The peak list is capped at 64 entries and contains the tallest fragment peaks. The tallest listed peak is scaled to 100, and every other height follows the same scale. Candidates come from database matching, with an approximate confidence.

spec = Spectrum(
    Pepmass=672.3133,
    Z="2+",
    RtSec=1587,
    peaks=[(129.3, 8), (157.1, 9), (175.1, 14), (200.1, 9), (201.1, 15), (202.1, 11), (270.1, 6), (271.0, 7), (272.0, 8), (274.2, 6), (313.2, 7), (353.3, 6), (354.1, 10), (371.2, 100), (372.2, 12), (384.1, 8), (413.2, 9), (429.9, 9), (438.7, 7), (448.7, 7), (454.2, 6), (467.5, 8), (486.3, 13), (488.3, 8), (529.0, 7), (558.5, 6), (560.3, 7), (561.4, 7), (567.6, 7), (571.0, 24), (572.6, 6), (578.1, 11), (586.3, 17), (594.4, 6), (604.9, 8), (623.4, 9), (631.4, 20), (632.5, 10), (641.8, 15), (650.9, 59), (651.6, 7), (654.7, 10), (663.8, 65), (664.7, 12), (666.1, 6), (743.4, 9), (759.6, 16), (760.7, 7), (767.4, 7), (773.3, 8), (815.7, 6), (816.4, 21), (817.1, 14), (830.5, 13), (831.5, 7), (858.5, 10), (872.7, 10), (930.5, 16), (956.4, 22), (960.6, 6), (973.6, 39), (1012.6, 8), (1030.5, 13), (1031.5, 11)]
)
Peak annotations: y1 +R = 175.1, y2 +V = 274.2, y7 = 858.5, y8 +D = 973.6, y10^2+ +PT = 586.3, b2 +(+43.01)-EP = 270.1, b6 = 743.4, y1-H2O = 157.1, b8-NH3 = 956.4, b3 or y3 = 371.2, y7^2+ or b7^2+ = 429.9, b4 or y4 = 486.3
Candidate: (+43.01)-EPTDRTDDPVR
P(correct): 80%

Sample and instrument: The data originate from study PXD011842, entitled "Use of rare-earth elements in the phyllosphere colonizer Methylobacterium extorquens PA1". The sample originates from Methylorubrum extorquens PA1. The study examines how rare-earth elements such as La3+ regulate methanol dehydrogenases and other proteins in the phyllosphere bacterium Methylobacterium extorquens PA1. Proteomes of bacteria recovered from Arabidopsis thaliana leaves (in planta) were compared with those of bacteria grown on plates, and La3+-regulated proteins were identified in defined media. Sample conditions: strain: PA1; material: bacterial cells. Proteins were cut into peptides with trypsin. Fragmentation by HCD; spectra measured on Orbitrap Fusion. MS2 resolution: low (0.5 m/z tolerance).